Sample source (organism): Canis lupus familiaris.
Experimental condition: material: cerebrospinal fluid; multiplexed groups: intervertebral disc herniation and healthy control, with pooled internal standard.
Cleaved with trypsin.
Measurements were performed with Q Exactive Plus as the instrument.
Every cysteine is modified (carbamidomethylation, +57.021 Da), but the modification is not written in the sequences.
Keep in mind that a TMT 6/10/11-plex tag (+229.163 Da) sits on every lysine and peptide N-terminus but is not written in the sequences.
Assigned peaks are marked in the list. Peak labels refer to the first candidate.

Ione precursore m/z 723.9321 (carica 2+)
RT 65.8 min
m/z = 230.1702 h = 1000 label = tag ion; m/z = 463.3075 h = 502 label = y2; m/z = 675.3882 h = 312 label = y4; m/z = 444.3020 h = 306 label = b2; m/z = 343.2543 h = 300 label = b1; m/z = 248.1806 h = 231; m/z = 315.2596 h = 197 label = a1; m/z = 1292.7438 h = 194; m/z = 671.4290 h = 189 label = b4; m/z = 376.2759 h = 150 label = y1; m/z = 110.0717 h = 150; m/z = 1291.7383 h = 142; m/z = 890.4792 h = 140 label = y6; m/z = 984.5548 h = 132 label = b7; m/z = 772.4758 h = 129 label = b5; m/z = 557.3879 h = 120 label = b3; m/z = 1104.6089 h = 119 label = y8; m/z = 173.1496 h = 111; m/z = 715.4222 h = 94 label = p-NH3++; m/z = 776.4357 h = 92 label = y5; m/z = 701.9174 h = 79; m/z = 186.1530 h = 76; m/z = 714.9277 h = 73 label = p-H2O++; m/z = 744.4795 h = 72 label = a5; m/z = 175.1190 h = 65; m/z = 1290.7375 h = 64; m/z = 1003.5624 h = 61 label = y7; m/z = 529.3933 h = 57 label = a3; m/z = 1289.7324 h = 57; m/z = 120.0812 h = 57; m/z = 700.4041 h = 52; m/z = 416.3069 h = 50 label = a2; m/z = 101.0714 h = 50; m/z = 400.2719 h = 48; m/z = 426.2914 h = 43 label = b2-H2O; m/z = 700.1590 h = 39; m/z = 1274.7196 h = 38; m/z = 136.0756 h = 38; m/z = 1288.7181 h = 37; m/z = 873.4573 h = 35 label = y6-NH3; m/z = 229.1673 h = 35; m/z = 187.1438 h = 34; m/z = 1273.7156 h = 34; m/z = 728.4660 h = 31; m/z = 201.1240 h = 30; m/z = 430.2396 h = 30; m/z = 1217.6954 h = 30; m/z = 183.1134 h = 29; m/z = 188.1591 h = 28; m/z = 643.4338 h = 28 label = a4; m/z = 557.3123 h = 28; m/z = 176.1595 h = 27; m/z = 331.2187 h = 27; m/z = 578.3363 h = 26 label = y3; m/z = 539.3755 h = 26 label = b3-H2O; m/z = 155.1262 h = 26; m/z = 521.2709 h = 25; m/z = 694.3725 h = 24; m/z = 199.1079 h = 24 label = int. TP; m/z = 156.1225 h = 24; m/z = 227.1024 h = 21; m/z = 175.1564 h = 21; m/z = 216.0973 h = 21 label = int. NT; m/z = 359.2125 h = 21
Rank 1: LTINTPDSK
ID confidence: very high
Other possibilities: none found
PTMs: only the fixed ones | Calculated mass: 1445.8495 Da | Intensity explained: 68% | Backbone bonds with an ion: 8 of 8 | Source protein: Complement C3 (C3, A0A8C0NYP3) | Position in protein: 457-465 | Protein's organism: Canis lupus | Measured neutral mass: 1445.850 Da | Residues the ladder does not order: none